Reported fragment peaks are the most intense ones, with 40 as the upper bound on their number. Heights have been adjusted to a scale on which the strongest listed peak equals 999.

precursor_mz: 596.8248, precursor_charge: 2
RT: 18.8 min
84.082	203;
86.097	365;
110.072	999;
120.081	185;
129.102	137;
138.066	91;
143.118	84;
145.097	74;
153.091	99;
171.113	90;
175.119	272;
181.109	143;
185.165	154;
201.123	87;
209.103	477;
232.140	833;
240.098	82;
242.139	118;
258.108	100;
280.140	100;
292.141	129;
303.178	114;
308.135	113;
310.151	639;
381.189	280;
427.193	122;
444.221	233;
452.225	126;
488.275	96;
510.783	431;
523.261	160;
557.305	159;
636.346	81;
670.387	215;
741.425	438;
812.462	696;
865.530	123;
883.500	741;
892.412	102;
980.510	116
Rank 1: TAHAAALLPDGR (0.99)
Chemical formula: C51H85N17O16; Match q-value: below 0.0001; Source protein: Kelch motif/HYR domain protein (MXAN_6245, Q1CYZ9); Position in protein: 769-780; Species: Myxococcus xanthus; Neutral mass: 1191.635 Da; Residues whose order the peaks leave open: T1-A2, P9-D10
Matched peaks: L/I immonium = 86.097, H immonium = 110.072, a2 = 145.097, y1 = 175.119, internal-AH-CO = 181.109, internal-AH = 209.103, y2 = 232.140, internal-AHA = 280.140, b3-H2O = 292.141, b3 = 310.151, b4 = 381.189, y4-NH3 = 427.193, y4 = 444.221, b5 = 452.225, y10 2+ = 510.783, b6 = 523.261, y5 = 557.305, b7 = 636.346, y6 = 670.387, y7 = 741.425, y8 = 812.462, y9 = 883.500

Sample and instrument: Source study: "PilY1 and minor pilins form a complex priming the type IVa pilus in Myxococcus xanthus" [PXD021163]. Source species: Myxococcus xanthus DK 1622. The study asks how PilY1 and four minor pilins contribute to type IVa pilus extension in Myxococcus xanthus. Label-free proteomics was used on whole-cell extracts of cells grown on CTT agar and on pull-downs of tagged PilY1.3 or PilW3 against tagged GFP controls, to find interaction partners within the pilus machine. Sample conditions: strain: DK1622 derivative. Proteins were digested with trypsin. Instrument | Q Exactive.